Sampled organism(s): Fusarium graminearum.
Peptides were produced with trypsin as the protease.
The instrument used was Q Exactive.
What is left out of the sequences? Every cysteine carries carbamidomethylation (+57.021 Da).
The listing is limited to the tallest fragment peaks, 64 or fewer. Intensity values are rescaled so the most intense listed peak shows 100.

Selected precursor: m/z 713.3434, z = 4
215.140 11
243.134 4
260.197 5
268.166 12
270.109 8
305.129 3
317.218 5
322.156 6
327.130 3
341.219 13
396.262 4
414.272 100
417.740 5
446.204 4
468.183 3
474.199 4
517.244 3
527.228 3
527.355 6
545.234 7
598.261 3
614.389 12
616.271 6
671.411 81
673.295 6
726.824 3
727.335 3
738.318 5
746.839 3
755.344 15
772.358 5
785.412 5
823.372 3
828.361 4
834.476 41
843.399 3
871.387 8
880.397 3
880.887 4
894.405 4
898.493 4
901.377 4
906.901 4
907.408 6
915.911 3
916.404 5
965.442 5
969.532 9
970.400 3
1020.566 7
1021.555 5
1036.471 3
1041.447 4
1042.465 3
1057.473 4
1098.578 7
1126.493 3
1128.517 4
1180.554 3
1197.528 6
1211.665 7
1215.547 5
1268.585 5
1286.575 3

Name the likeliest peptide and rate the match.
GPN(+0.98)GFAAGVAAQHSQDYSAWYGSIPGLK, probable

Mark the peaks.
y2 (260.197) | y3 (317.218) | y4 (414.272) | y5 (527.355) | y6 (614.389) | y7 (671.411) | y8 (834.476) | y8++ (417.740) | b3 (270.109) | b4 (327.130) | b5 (474.199) | b6 (545.234) | b7 (616.271) | b8 (673.295) | b9 (772.358) | b10 (843.399) | b16++ (755.344) | b18++ (880.397) | b19++ (915.911) | y4-H2O (396.262) | b6-H2O (527.228) | b7-H2O (598.261) | b17-NH3++ (828.361) | b18-H2O++ (871.387) | b19-H2O++ (906.901) | a5 (446.204) | a6 (517.244) | int. IPG (268.166) | int. HSQD (468.183) | b19-H2O++ iso1 (907.408) | b19++ iso1 (916.404)

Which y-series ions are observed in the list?
y2, y3, y4, y5, y6, y7 and y8.

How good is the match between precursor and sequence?
The error is +1.3 ppm relative to the theoretical m/z of 713.3425.

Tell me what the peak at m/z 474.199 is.
You are looking at b5 at m/z 474.199, which corresponds to the first 5 residues (GPNGF), charge 1+.

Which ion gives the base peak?
m/z 414.272, ion y4, the last 4 residues (PGLK), charge 1+.